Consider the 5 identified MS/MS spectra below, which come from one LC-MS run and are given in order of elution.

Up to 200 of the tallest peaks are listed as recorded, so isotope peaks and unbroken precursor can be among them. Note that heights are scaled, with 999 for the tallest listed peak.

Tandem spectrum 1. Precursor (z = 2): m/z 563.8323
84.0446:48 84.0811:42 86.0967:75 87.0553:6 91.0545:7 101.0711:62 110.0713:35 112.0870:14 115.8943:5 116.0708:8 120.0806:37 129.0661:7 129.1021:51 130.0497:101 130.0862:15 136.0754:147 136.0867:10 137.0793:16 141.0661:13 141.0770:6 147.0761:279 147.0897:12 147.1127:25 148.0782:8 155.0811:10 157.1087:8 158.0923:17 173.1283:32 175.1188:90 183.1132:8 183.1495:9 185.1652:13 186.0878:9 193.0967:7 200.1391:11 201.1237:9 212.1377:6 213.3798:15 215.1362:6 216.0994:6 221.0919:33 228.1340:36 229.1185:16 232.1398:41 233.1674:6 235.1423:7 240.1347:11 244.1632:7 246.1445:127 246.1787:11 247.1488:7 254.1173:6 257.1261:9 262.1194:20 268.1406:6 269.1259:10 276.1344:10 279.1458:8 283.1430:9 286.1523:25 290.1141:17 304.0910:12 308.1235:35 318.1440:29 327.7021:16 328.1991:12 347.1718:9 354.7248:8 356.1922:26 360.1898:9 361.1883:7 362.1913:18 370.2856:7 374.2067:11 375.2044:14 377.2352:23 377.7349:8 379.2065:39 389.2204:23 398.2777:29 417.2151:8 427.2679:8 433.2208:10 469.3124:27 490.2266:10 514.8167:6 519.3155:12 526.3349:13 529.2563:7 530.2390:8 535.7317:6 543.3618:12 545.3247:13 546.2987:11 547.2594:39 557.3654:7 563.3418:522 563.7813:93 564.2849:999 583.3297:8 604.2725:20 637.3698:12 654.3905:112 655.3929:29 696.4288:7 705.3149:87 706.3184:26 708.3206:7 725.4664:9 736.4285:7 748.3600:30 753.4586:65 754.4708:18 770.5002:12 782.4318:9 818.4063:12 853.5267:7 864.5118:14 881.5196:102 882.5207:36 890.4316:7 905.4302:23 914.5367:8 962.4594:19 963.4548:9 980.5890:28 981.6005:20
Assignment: KGIVAGQVQVQ
Certainty: almost certain
Not ruled out: none found
Assignments:
- y1, 147.08
- y2, 246.14
- y3, 374.21
- b4, 398.28
- b5, 469.31
- b6, 526.33
- b7, 654.39
- b7++, 327.70
- b8, 753.46
- b8++, 377.24
- b9, 881.52
- b10, 980.59
- y1-H2O, 129.07
- y1-NH3, 130.05
- y2-H2O, 228.13
- y2-NH3, 229.12
- y3-H2O, 356.19
- b7-NH3, 637.37
- b8-NH3, 736.43
- a8, 725.47
- a9, 853.53
- internal AGQ, 257.13
- immonium Q-NH3, 84.04
- immonium K-NH3, 84.08
- immonium L/I, 86.10
- immonium Q, 101.07
- y1 iso1, 148.08
- y2 iso1, 247.15
- b8++ iso1, 377.73
- b7 iso1, 655.39
- b9 iso1, 882.52
- b10 iso1, 981.60

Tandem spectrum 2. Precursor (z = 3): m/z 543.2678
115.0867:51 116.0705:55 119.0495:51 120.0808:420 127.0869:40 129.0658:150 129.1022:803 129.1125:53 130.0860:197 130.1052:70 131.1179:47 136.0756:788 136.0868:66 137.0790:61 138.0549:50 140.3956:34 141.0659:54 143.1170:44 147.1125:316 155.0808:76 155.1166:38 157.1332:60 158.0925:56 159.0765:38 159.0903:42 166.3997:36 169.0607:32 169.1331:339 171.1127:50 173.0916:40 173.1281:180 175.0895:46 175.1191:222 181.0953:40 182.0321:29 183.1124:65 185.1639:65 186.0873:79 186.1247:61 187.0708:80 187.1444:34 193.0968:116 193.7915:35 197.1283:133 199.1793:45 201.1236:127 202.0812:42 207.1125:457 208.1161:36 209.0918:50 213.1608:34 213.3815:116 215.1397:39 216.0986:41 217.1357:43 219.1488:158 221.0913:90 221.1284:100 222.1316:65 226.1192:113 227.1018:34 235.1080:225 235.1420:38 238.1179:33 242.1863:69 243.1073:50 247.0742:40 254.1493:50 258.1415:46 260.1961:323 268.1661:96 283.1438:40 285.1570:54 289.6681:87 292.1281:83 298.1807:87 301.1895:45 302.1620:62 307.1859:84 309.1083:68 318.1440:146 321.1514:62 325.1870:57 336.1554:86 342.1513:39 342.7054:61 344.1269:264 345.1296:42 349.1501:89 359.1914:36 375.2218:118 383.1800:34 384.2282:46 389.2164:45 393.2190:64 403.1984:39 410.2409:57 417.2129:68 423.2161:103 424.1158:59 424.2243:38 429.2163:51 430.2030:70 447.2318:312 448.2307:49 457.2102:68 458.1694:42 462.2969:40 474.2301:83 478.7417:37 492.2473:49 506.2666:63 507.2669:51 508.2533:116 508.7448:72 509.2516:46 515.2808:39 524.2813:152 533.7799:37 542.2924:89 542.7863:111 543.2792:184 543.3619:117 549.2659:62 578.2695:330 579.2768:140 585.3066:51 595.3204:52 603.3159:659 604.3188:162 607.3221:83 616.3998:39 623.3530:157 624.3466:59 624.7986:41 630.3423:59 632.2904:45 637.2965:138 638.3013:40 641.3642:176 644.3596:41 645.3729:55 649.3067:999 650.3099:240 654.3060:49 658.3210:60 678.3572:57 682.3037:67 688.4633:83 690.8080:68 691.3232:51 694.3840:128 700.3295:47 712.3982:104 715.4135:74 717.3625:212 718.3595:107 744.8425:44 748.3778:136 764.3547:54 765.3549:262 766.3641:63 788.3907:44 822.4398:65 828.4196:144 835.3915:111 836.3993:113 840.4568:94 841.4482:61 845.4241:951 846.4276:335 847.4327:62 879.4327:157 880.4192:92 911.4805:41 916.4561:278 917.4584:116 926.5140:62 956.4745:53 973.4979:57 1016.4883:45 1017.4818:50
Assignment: AYTVGYQPVAMGNTR
Certainty: almost certain
Not ruled out: none found
Assignments:
- y1, 175.12
- y4, 447.23
- y5, 578.27
- y6, 649.31
- y7, 748.38
- y8, 845.42
- y8++, 423.22
- y9, 973.50
- b2, 235.11
- b3, 336.16
- b5, 492.25
- b8, 880.42
- y1-NH3, 158.09
- y4-H2O, 429.22
- y4-NH3, 430.20
- y6-NH3, 632.29
- b3-H2O, 318.14
- b4-H2O, 417.21
- b5-H2O, 474.23
- b6-H2O, 637.30
- b7-H2O, 765.35
- a2, 207.11
- internal PVA, 268.17
- internal QPV, 325.19
- internal GYQ, 349.15
- immonium R, 129.11
- immonium Y, 136.08
- immonium Y iso1, 137.08
- a2 iso1, 208.12
- y4 iso1, 448.23
- y5 iso1, 579.28
- b6-H2O iso1, 638.30
- y6 iso1, 650.31
- b7-H2O iso1, 766.36
- y8 iso1, 846.43
- y8 iso2, 847.43

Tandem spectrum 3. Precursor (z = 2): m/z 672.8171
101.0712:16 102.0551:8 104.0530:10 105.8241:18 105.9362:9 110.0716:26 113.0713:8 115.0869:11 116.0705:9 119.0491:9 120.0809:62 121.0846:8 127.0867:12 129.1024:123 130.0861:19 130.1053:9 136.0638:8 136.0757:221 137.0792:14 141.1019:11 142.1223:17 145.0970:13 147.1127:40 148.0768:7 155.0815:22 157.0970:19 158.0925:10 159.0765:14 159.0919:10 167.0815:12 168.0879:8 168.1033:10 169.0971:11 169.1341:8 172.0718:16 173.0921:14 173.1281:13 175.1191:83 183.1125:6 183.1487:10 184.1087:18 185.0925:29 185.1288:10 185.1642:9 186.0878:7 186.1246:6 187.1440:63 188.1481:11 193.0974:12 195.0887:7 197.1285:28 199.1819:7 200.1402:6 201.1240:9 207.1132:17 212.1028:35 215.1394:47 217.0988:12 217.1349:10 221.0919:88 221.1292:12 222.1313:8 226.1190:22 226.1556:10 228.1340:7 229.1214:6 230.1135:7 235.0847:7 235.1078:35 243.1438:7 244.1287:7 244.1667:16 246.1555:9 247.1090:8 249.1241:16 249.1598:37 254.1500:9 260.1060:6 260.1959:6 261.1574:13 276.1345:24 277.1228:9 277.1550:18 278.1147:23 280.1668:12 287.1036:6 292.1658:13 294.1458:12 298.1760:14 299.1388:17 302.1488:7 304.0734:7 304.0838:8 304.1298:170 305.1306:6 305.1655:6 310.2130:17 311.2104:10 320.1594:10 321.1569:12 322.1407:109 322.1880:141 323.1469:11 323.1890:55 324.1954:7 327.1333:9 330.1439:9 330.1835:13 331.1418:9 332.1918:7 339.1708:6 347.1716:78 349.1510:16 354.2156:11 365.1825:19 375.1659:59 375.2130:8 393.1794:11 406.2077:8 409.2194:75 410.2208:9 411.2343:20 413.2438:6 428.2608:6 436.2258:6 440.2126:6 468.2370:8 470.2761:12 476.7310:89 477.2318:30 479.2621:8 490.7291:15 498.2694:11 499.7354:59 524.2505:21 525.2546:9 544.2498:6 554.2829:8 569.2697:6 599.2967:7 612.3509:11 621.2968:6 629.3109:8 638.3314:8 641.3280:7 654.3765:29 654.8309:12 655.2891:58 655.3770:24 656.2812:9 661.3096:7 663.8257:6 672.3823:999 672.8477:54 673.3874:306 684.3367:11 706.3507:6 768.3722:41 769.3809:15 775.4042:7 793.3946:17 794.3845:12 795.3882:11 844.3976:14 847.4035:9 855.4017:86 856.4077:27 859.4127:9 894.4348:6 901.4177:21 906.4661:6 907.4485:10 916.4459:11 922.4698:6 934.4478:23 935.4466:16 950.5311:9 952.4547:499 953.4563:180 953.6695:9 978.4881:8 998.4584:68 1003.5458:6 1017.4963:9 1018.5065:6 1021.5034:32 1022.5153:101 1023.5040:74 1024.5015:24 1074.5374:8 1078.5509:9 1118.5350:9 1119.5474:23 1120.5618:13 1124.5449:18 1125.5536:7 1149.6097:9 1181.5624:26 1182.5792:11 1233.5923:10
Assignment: YGTAPSIMDYAR
Certainty: almost certain
Not ruled out: none found
Assignments:
- y1, 175.12
- y2, 246.16
- y3, 409.22
- y4, 524.25
- y5, 655.29
- y6, 768.37
- y7, 855.40
- y8, 952.45
- y8++, 476.73
- y9, 1023.50
- y10, 1124.54
- y11, 1181.56
- b2, 221.09
- b3, 322.14
- b4, 393.18
- y1-NH3, 158.09
- y8-H2O, 934.45
- b3-H2O, 304.13
- b4-H2O, 375.17
- a2, 193.10
- a3, 294.15
- a4, 365.18
- internal AP-CO, 141.10
- internal TA-CO, 145.10
- internal TA-H2O, 155.08
- internal PS-CO, 157.10
- internal GT, 159.08
- internal PS-H2O, 167.08
- internal AP, 169.10
- internal TA, 173.09
- internal SI-CO, 173.13
- internal SI-H2O, 183.11
- internal PS, 185.09
- internal SI, 201.12
- internal YA-CO, 207.11
- internal GTA-H2O, 212.10
- internal GTA, 230.11
- internal YA, 235.11
- internal PSI-H2O, 280.17
- internal PSI, 298.18
- immonium M, 104.05
- immonium Y, 136.08
- immonium Y iso1, 137.08
- b3-H2O iso1, 305.13
- b3 iso1, 323.15
- y3 iso1, 410.22
- y8++ iso1, 477.23
- y4 iso1, 525.25
- y6 iso1, 769.38
- y7 iso1, 856.41
- y8-H2O iso1, 935.45
- y8 iso1, 953.46
- y9 iso1, 1024.50
- y10 iso1, 1125.55

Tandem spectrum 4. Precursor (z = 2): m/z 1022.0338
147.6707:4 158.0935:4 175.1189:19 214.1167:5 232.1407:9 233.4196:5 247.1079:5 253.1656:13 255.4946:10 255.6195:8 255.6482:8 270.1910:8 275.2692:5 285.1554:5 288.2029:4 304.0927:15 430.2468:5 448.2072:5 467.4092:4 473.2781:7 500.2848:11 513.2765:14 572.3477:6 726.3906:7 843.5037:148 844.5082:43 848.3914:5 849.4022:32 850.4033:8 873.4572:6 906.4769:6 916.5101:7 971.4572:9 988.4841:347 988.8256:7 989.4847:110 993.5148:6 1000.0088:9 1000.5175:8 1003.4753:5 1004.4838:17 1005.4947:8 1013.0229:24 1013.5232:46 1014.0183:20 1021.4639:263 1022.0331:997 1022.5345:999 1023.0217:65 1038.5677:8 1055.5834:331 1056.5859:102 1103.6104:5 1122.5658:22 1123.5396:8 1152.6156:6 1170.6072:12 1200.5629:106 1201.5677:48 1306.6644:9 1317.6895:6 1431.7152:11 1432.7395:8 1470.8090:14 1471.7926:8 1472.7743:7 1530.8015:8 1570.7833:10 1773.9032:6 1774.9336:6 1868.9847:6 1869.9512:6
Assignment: IRNEVNFDPDGTLVQLGR
Certainty: almost certain
Not ruled out: none found
Assignments:
- y1, 175.12
- y2, 232.14
- y4, 473.28
- y5, 572.35
- y8, 843.50
- y10, 1055.58
- y11, 1170.61
- y12, 1317.69
- y13, 1431.72
- y14, 1530.80
- y16, 1773.90
- b2, 270.19
- b4, 513.28
- b6, 726.39
- b7, 873.46
- b8, 988.48
- b10, 1200.56
- b14, 1570.78
- b16++, 906.48
- y1-NH3, 158.09
- y10-NH3, 1038.57
- y11-H2O, 1152.62
- b2-NH3, 253.17
- b8-NH3, 971.46
- p-H2O++, 1013.02
- p-NH3++, 1013.52
- p++, 1022.03
- internal VN, 214.12
- y8 iso1, 844.51
- b8 iso1, 989.48
- p-NH3++ iso1, 1014.02
- p++ iso1, 1022.53
- y10 iso1, 1056.59
- b10 iso1, 1201.57

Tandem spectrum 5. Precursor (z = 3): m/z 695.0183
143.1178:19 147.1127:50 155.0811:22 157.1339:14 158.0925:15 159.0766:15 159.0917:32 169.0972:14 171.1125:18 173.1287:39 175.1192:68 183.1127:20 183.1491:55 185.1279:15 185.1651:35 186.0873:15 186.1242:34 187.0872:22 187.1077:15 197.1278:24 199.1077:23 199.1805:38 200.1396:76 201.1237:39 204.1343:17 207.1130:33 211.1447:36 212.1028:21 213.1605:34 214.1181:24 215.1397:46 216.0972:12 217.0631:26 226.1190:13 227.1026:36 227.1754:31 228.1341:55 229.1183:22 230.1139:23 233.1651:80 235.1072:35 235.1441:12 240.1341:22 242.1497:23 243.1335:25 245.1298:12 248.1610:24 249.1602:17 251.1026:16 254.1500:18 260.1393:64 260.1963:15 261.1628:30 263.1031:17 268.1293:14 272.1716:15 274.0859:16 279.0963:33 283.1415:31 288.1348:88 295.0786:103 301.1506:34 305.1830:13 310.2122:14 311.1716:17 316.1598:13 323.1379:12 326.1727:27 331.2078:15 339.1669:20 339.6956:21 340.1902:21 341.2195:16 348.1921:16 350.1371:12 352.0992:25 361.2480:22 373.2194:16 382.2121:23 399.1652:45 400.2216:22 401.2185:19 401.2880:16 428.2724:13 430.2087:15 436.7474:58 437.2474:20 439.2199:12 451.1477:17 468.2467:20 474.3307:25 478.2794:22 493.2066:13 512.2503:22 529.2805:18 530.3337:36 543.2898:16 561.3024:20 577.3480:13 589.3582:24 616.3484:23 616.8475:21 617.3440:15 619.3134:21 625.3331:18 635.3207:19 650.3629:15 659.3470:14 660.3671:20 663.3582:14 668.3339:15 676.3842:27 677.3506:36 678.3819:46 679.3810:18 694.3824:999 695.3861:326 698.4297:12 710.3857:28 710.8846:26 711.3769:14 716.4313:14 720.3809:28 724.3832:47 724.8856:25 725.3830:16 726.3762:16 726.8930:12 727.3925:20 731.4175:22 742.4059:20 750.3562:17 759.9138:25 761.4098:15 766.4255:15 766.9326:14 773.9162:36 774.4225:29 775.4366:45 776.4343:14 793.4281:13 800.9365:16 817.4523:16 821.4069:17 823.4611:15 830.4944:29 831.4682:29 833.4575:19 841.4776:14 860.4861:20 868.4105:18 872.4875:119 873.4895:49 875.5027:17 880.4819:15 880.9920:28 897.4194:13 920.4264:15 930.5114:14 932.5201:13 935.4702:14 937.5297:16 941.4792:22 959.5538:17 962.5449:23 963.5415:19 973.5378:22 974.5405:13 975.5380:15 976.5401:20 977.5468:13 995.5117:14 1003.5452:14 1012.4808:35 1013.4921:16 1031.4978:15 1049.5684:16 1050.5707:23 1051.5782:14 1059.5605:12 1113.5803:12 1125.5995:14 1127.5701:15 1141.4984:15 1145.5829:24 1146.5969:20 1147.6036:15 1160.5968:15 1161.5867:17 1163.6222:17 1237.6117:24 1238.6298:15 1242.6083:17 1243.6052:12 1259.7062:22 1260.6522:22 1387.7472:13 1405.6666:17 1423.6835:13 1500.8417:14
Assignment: FLSAAAVYDGDTPWDILTK
Certainty: almost certain
Not ruled out: none found
Assignments:
- y1, 147.11
- y2, 248.16
- y3, 361.25
- y4, 474.33
- y5, 589.36
- y6, 775.44
- y7, 872.49
- y7++, 436.75
- y8, 973.54
- y10, 1145.58
- y12, 1423.68
- b2, 261.16
- b3, 348.19
- b6, 561.30
- b7, 660.37
- y10-H2O, 1127.57
- y11-H2O, 1242.61
- y12-H2O, 1405.67
- b4-H2O, 401.22
- b6-H2O, 543.29
- a2, 233.17
- internal SAA-H2O, 212.10
- internal AAA, 214.12
- internal SAA, 230.11
- internal AAV, 242.15
- internal SAAA, 301.15
- internal PWD, 399.17
- internal YDGD, 451.15
- internal PWDI, 512.25
- internal PWDIL, 625.33
- immonium W, 159.09
- y7++ iso1, 437.25
- y6 iso1, 776.43
- y7 iso1, 873.49
- y8 iso1, 974.54
- y8 iso2, 975.54
- y11-H2O iso1, 1243.61

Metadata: Taxon: Maribacter sp. MAR_2009_72. The study asks how particle-associated Maribacter strains degrade laminarin without a canonical polysaccharide utilization locus. Maribacter sp. MAR_2009_72 was grown on limiting casamino acids alone or with added laminarin, glucose or galactose, in triplicate cultures, and whole-cell proteomes were compared. Recorded for this sample: strain: MAR_2009_72 (DSM 29384); material: cells; medium: HaHa_100V with 0.3 g/L casamino acids; treatment: galactose; dose: 2 g/L; time: harvest at OD600 0.25. Protease: trypsin. MS instrument: Q Exactive HF | fragmentation: HCD.